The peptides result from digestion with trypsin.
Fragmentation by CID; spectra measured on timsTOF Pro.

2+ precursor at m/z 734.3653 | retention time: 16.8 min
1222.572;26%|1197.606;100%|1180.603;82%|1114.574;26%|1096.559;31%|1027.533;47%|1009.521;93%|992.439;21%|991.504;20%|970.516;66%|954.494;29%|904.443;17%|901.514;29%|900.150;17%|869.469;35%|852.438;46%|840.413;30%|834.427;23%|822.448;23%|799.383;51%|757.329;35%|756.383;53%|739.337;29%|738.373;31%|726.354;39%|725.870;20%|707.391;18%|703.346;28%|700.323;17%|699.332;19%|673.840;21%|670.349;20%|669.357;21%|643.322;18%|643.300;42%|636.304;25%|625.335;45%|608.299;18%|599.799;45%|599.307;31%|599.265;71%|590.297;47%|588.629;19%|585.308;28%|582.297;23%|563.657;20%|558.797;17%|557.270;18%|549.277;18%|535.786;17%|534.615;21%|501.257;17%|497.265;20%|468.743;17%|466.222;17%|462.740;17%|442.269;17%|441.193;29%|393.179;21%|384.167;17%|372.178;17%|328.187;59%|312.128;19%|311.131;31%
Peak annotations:
328.19	b3+
441.19	y4+
599.27	y6+
669.36	b6+
725.87	precursor-NH3++
738.37	b7-H2O+
756.38	b7+
799.38	y8+
852.44	b8-NH3+
869.47	b8+
970.52	b9+
1009.52	b10-H2O+
1027.53	b10+
1096.56	b11-H2O+
1114.57	b11+
1197.61	b12-H2O+
1222.57	y12-NH3+
Possible sequences:
1. IDVLNNSLTGSTFS [99%]
PTMs: none; Explained intensity: 41%; Bonds covered: 7 of 13; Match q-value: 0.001; Termini: one end was not made by the enzyme; Residues the ladder does not order: I1-V3, L4-N6, T12-S14